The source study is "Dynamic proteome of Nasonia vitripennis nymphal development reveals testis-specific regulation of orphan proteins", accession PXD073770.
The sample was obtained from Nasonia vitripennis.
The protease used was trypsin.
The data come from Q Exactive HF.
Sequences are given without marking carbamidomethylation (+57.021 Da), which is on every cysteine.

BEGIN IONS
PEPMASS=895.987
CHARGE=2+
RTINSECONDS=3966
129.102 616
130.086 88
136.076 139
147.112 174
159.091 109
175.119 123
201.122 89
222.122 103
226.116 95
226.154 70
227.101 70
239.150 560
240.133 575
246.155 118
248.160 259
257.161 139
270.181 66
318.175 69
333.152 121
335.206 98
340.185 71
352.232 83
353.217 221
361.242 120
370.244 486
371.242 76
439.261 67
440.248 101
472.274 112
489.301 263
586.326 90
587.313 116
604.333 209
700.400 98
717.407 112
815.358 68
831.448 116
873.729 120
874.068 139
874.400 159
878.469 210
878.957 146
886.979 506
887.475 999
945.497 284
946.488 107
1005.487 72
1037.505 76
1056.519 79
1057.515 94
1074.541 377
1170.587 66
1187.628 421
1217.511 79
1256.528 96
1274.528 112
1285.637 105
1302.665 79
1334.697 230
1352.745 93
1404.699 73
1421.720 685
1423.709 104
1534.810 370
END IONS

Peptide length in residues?
Number of residues: 15.

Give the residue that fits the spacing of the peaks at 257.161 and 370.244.
Subtraction gives 113.083, which matches the residue mass of leucine or isoleucine (L/I) (113.084).

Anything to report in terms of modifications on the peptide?
The answer is no.

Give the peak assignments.
y1 +K (147.112), y2 +T (248.160), y3 +L (361.242), y4 +Q (489.301), y5 +D (604.333), y6 +L (717.407), y7 +N (831.448), y8 +N (945.497), y11 +FLE (1334.697), y12 +S (1421.720), y13 +I (1534.810), b2 +QK (257.161), b3 +I (370.244), b9 (1074.541), b10 +L (1187.628), b11 +D (1302.665), y1-H2O (129.102), y1-NH3 (130.086), y4-NH3 (472.274), y9-H2O (1056.519), y10-NH3 (1170.587), y12-NH3 (1404.699), b2-H2O (239.150), b2-NH3 (240.133), b3-H2O (352.232), b3-NH3 (353.217), b4-H2O (439.261), b4-NH3 (440.248), b5-H2O (586.326), b5-NH3 (587.313), b6-NH3 (700.400), b9-NH3 (1057.515), b11-NH3 (1285.637), precursor-H2O²⁺ (886.979), precursor-NH3²⁺ (887.475), internal-IS (201.122)

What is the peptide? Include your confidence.
- QKISFLENNLDQLTK	99%

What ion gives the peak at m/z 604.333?
m/z 604.333 is labelled y5, which refers to the last 5 residues (DQLTK), charge 1+.

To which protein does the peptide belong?
Kinesin-like protein (A0A7M7TDY1), residues 859 to 873; it is shared, with other genes numbering 8.

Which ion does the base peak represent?
m/z 887.475 represents precursor-NH3²⁺, namely the whole peptide after loss of ammonia.

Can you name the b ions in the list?
b2, b3, b9, b10 and b11.